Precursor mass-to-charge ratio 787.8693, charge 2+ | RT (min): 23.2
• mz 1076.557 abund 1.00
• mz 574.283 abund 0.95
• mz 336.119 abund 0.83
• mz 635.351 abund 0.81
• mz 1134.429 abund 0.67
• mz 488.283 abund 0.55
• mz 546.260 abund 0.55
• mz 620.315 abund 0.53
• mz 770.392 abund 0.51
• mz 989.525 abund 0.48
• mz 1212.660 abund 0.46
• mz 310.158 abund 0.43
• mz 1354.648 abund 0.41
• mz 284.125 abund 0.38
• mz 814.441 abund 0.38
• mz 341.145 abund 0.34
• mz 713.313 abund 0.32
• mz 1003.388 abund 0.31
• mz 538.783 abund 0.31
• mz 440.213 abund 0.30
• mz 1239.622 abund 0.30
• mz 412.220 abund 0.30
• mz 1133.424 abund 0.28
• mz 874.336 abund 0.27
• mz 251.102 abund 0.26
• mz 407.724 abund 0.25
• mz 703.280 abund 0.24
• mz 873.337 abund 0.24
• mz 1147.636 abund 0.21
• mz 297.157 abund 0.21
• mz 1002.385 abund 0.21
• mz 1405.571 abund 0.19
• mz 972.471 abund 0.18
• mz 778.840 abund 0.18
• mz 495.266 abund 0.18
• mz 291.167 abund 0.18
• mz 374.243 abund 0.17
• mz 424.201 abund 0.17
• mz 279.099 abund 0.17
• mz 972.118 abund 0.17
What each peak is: 374.243 = y3 | 488.283 = y4 | 635.351 = y5 | 989.525 = y6 | 495.266 = y6 2+ | 1076.557 = y7 | 538.783 = y7 2+ | 1239.622 = y8 | 620.315 = y8 2+ | 1354.648 = y9 | 336.119 = b3
Best hit: GYDYSK(+226.08)FNQVK (90%)
Calculated monoisotopic mass: 1573.7235 Da
Explained intensity: 37%
Observed mass: 1573.724 Da
Order taken from the database: G1-Y2, Q9-K11

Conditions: The sample material stems from Myxococcus xanthus. Sample details: material: cells; treatment: biotin 100 µM and cephalexin 35 µg/ml; time: 4 h; medium: 1% CTT liquid medium; extract: streptavidin enrichment of biotinylated proteins, on-bead tryptic digest. The sample was digested using trypsin. Instrument: Orbitrap Exploris 480; fragmentation: HCD.